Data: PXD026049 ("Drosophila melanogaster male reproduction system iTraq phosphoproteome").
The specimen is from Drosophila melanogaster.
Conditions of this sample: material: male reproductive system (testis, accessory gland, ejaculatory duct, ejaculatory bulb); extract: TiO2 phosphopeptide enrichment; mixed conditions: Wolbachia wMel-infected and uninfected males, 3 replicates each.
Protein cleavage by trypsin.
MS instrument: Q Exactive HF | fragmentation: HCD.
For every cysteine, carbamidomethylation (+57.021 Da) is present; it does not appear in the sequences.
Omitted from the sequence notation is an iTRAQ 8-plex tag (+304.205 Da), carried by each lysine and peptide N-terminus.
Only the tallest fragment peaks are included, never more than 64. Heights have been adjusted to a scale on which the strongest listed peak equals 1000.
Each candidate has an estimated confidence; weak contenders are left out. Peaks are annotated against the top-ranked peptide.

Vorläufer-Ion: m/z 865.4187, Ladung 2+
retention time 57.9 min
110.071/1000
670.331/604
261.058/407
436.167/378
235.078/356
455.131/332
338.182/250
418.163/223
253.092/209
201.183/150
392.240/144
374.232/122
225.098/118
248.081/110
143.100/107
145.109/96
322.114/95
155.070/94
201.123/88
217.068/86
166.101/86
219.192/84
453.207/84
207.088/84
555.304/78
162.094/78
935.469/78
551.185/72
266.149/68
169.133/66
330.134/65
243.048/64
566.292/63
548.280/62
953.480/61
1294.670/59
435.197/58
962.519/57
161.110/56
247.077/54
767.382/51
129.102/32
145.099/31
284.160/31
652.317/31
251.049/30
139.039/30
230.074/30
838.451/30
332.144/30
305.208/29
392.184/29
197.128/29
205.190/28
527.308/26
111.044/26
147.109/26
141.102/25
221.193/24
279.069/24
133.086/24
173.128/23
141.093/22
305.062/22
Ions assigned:
551.185: y4
392.240: b1
555.304: b2
670.331: b3
767.382: b4
953.480: b6
1294.670: b9
201.123: y2-H3PO4
338.182: y3-H3PO4
453.207: y4-H3PO4
566.292: y5-H3PO4
962.519: y9-H3PO4
652.317: b3-H2O
935.469: b6-H2O
527.308: a2
169.133: int. PV-CO
197.128: int. PV
225.098: int. DH-CO
253.092: int. DH
266.149: int. PVS-H2O
284.160: int. PVS
305.062: int. HS(ph)
110.071: imm(H)
305.208: whole tag
Possible identities:
- SYDPVSILDHS(ph)I	99%
Elemental formula: C67[13C]7H117N17[15N]O27P; Theoretical neutral mass: 1728.8278 Da; Matched intensity: 47%; Bonds covered: 7 of 11; Observed mass: 1728.823 Da